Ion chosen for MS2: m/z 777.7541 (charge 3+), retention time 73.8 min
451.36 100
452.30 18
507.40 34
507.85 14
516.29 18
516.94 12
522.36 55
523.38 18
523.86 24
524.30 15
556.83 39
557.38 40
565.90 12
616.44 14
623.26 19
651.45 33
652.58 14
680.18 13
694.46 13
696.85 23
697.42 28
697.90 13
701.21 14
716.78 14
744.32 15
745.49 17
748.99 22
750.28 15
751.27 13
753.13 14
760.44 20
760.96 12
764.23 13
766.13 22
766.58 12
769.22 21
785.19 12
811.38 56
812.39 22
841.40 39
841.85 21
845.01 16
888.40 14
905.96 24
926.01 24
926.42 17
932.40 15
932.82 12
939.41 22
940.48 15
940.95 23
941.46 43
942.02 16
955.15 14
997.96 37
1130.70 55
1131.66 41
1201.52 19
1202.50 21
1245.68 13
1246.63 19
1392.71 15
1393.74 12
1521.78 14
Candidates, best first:
1) (+304.21)-VVIEGQTVDFQC(+57.02)EAK(+304.21) (prob. 99%)
Modified residues: a TMTpro tag on the N-terminus, carbamidomethylation on C12 and a TMTpro tag on K15; Elemental formula: C90[13C]14H169N21[15N]4O32S; Error: -1.4 ppm; Share of listed intensity explained: 52%; Bonds covered: 10 of 14; Source protein: Peroxidasin homolog (PXDN, Q92626); Residues: 443-457; Organism: Homo sapiens; Observed mass: 2330.240 Da; Residues the ladder does not order: V1-I3, G5-T7
Peak annotations: 451.36 [y1]; 452.30 [y1 M+1]; 507.40 [b7-H2O++]; 516.29 [b7++]; 522.36 [y2]; 523.38 [y2 M+1]; 556.83 [b8-H2O++]; 565.90 [b8++]; 616.44 [b3]; 651.45 [y3]; 652.58 [y3 M+1]; 696.85 [b10++]; 745.49 [b4]; 760.96 [b11++]; 811.38 [y4]; 812.39 [y4 M+1]; 841.40 [b12++]; 939.41 [y5]; 940.48 [y5 M+1]; 941.46 [b14++]; 1130.70 [b8]; 1131.66 [b8 M+1]; 1201.52 [y7]; 1245.68 [b9]; 1392.71 [b10]; 1393.74 [b10 M+1]

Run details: The sample analysed here came from Homo sapiens. Recorded for this sample: material: cultured cells; mixed conditions: mesothelioma patient-derived cell lines 7T, 8T, 13T and healthy primary control cells. Proteolysis was carried out with trypsin. Acquisition: CID on Orbitrap Fusion Lumos. MS2 resolution: low (0.5 m/z tolerance).